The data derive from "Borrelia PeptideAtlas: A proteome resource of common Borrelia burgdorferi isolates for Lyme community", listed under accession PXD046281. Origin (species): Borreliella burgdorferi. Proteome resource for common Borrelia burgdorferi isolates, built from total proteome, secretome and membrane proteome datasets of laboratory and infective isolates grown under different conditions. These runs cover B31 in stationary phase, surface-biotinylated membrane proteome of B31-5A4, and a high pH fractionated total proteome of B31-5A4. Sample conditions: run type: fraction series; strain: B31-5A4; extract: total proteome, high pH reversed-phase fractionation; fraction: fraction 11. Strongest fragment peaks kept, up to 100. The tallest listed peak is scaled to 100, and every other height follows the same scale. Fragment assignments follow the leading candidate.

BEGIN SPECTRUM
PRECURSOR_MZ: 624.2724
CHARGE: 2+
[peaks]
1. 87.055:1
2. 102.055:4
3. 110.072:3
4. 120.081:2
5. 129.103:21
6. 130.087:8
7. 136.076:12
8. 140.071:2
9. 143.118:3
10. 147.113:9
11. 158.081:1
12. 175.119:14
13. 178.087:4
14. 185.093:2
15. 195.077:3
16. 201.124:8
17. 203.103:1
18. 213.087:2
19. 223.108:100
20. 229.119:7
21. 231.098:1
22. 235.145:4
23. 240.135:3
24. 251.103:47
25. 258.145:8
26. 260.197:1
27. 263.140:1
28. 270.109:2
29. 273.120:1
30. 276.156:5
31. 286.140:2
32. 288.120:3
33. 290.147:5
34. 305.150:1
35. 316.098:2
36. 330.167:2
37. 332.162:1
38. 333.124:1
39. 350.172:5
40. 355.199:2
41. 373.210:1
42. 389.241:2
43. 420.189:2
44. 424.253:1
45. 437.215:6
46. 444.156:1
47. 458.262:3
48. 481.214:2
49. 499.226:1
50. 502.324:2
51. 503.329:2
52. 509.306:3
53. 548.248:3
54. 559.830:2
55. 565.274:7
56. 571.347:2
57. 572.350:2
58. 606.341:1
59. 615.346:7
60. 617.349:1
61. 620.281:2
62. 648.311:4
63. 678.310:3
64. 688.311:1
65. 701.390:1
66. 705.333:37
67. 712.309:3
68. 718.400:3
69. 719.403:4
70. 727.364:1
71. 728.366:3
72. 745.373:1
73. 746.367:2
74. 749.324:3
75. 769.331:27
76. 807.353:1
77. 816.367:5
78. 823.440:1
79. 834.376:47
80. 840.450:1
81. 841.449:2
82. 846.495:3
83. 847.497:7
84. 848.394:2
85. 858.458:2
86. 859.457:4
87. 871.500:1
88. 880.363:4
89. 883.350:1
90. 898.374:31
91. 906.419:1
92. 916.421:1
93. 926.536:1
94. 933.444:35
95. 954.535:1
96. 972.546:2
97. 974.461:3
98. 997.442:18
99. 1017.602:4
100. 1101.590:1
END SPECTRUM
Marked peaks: 175.12 -> y1+, 290.15 -> y2+, 437.22 -> y3+, 565.27 -> y4+, 712.31 -> y5+, 769.33 -> y6+, 898.37 -> y7+, 997.44 -> y8+, 499.23 -> y8++, 251.10 -> b2+, 350.17 -> b3+, 273.12 -> y2-NH3+, 420.19 -> y3-NH3+, 548.25 -> y4-NH3+, 648.31 -> y5-CH4SO+, 705.33 -> y6-CH4SO+, 834.38 -> y7-CH4SO+, 880.36 -> y7-H2O+, 933.44 -> y8-CH4SO+, 332.16 -> b3-H2O+, 223.11 -> a2+, 201.12 -> VE-CO internal, 229.12 -> VE internal, 235.15 -> YV-CO internal, 263.14 -> YV internal, 286.14 -> VEG internal, 333.12 -> GM(ox)Q internal, 102.06 -> immonium E, 120.08 -> immonium F, 136.08 -> immonium Y
Match: SYVEGM(ox)QFDR
How sure: 99%
Runners-up: nothing close
Modified residues: oxidation on M6; Explained intensity: 69%; Backbone bonds with an ion: 8 of 9; Precursor neutral mass: 1246.530 Da; Residues whose order the peaks leave open: S1-Y2